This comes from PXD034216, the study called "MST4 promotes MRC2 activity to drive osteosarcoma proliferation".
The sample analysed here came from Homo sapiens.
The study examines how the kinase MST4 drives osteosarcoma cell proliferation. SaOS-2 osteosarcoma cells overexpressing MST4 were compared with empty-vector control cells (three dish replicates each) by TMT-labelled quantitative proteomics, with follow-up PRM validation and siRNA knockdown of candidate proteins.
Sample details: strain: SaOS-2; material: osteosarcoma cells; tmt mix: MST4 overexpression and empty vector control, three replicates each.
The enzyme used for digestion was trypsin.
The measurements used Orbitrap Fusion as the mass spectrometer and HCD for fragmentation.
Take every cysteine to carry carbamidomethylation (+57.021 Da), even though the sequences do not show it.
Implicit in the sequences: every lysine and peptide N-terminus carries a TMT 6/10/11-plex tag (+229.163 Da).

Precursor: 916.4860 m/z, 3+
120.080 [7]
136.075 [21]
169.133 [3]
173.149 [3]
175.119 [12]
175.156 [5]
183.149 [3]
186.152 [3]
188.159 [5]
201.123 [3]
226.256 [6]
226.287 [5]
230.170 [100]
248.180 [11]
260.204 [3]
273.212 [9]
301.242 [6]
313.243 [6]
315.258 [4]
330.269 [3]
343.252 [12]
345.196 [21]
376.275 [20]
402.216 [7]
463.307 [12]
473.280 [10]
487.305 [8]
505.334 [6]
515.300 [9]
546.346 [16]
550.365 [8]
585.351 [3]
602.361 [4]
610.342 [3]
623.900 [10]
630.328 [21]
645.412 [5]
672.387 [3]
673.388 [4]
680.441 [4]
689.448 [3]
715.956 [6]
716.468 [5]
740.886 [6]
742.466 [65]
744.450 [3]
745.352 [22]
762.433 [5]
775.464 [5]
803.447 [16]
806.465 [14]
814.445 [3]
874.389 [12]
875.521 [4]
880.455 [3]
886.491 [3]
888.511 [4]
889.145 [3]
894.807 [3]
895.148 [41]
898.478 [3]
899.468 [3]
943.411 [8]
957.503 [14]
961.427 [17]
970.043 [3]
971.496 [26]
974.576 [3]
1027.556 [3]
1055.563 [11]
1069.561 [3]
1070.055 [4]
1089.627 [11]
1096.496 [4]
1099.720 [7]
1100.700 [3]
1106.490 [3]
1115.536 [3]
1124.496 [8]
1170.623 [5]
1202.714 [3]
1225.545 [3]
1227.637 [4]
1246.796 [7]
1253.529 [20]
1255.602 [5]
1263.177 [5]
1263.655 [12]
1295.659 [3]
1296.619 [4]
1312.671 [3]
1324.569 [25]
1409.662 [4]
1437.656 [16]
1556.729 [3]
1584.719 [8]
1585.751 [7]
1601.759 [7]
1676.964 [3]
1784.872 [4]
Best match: DGIDDESYEAIFKPVM(ox)SK
ID confidence: 99%
Also possible: nothing close
Mods: oxidation on M16 | Molecular formula: C114[13C]12H198N23[15N]3O39S | Monoisotopic mass: 2746.4344 Da | Mass error: +0.6 ppm | Intensity explained: 62% | Backbone bonds with an ion: 16 of 17 | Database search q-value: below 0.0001 | Protein match: Histone deacetylase 1 (HDAC1, Q13547) | Protein's organism: Homo sapiens | Order not fixed by the main ion series: P14-V15
Fragment assignments: imm. F 120.080, imm. Y 136.075, cleaved tag 230.170, b1 345.196, y1 376.275, b2 402.216, y2 463.307, a3 487.305, b3 515.300, y3-CH4SO 546.346, y3 610.342, b4 630.328, y4-CH4SO 645.412, internal AIFK 689.448, y5-CH4SO 742.466, b5 745.352, y5 806.465, b6 874.389, precursor-CH4SO+++ 895.148, b7-H2O 943.411, b7 961.427, b13++ 971.496, b15++ 1069.561, b15++ iso1 1070.055, a8 1096.496, y6-CH4SO 1099.720, b8-H2O 1106.490, b8 1124.496, a9 1225.545, y7-CH4SO 1246.796, b9 1253.529, b10 1324.569, a11 1409.662, b11 1437.656, a12 1556.729, b12 1584.719